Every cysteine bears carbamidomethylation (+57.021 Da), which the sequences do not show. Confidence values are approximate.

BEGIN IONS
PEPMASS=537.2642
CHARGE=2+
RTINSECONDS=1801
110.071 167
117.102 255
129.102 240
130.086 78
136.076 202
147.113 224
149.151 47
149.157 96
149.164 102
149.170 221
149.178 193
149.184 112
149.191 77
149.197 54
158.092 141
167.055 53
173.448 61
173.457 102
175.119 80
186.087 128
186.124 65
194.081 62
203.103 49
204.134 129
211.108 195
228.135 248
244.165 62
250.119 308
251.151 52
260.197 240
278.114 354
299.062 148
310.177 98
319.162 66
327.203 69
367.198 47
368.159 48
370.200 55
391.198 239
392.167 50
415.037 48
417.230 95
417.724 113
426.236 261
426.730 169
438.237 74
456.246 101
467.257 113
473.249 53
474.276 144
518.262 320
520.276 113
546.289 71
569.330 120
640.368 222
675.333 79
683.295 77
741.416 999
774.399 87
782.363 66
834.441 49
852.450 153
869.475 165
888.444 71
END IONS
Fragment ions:
129.102: y1-H2O
130.086: y1-NH3
147.113: y1
158.092: a2
186.087: b2
186.124: y2-H2O
204.134: y2
319.162: y3
546.289: y5
675.333: y6
774.399: y7
888.444: y8
Proposed peptide: NANVEVQDGK
Posterior probability: 90%
Elemental formula: C43H72N14O18
Matched intensity: 15%
Cleavages seen: 7 of 9
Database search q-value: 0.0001
Observed mass: 1072.514 Da
Order not shown by the fragments: N1-A2, V6-Q7

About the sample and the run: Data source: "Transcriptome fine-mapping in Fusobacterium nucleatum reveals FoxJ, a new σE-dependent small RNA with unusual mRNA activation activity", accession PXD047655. Taxon: Fusobacterium nucleatum subsp. nucleatum ATCC 23726. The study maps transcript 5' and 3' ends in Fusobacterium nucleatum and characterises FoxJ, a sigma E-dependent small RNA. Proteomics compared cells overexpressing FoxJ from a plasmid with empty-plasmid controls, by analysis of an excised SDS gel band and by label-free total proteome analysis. Sample details: strain: ATCC 23726; material: cells; genome: NZ_CP028109.1. Digestion protease: trypsin. Instrument = Orbitrap Fusion; fragmentation = HCD.